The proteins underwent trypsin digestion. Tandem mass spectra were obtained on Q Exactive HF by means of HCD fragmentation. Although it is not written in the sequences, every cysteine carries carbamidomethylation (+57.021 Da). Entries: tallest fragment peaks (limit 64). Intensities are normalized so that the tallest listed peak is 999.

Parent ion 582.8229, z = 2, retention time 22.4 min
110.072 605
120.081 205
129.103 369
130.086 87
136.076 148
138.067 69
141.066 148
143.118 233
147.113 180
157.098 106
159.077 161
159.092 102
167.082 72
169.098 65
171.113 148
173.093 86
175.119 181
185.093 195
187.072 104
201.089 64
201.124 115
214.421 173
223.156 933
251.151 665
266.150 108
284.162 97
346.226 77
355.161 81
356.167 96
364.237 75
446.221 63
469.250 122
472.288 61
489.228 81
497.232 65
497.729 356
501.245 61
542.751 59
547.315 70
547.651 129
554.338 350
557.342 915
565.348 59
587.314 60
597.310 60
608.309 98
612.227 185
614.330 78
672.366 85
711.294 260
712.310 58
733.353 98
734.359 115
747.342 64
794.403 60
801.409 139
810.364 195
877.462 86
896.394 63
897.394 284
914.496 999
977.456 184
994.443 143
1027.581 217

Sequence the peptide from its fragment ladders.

Precursor record: m/z 582.8229 | charge 2+ | neutral mass 1163.631 Da.

The y ions, taken from the C-terminus, build up from water plus a proton (19.018):
y1 175.119: +156.101 = R
y(n) 557.342: +382.223 = an unassigned stretch
y(n) 672.366: +115.024 = D
y(n) 801.409: +129.043 = E
y(n) 914.496: +113.087 = L/I
y(n) 1027.581: +113.085 = L/I
MH+ minus the last y ion: 137.06 = H

b ladder, starting at 1.007 for a proton, read from the N-terminus:
b2 251.151: +250.144 = a gap (could be H + L/I, in either order)
b3 364.237: +113.086 = L/I
b5 608.309: +244.072 = a gap (could be D + E, or M(+15.99) + P, in either order)

Result: HLLED(382.223 Da)R, incomplete where a mass is shown. L is written for L/I.

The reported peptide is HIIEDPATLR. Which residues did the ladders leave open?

382.223: PATL, 382.222 by calculation
Peptide mass: 1163.630 Da (calculated).

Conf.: 99%
Fragment annotation: Imm-H at 110.07 | internal-PA at 169.10 | internal-AT at 173.09 | y1 at 175.12 | a2 at 223.16 | b2 at 251.15 | b3-18 at 346.23 | b3 at 364.24 | y5 at 557.34 | b5 at 608.31 | y6 at 672.37 | y7 at 801.41 | y8 at 914.50 | y9 at 1027.58